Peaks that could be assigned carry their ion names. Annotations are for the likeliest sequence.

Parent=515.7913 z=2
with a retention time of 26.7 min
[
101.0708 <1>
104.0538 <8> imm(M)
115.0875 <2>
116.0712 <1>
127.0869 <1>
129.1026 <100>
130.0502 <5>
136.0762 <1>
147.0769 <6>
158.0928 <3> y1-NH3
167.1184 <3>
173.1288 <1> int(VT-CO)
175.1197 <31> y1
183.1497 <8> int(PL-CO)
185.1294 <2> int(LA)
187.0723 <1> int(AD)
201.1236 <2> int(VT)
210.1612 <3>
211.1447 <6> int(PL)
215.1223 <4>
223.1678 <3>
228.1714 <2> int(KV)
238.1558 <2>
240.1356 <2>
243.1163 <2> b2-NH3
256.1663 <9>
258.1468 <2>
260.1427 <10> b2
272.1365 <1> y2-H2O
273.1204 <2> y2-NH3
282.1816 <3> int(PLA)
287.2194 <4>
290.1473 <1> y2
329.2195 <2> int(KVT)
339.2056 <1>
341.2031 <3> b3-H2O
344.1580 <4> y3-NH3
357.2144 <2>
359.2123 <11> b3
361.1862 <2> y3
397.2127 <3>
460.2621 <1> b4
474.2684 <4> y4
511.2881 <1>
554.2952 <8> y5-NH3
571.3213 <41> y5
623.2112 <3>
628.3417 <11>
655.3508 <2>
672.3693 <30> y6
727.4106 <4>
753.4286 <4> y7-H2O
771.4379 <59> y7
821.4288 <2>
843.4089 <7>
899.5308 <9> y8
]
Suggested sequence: MKVTPLADR
Est. probability: 99%
Modified residues: none; Formula: C44H79N13O13S; Precursor error: +3.8 ppm; Share of listed intensity explained: 59%; From protein: Co-chaperonin GroES (groS, A0A0B7H2J8); Location: 1-9; Measured neutral mass: 1029.568 Da; Residues whose order the peaks leave open: none

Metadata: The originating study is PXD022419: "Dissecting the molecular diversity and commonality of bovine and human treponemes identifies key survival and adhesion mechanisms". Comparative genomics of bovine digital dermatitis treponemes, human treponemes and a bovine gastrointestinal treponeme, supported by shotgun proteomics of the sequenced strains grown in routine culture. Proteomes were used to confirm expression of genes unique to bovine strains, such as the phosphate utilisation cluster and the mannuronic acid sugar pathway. Sample conditions: material: cell pellet. The protease here was trypsin. The instrument was Q Exactive.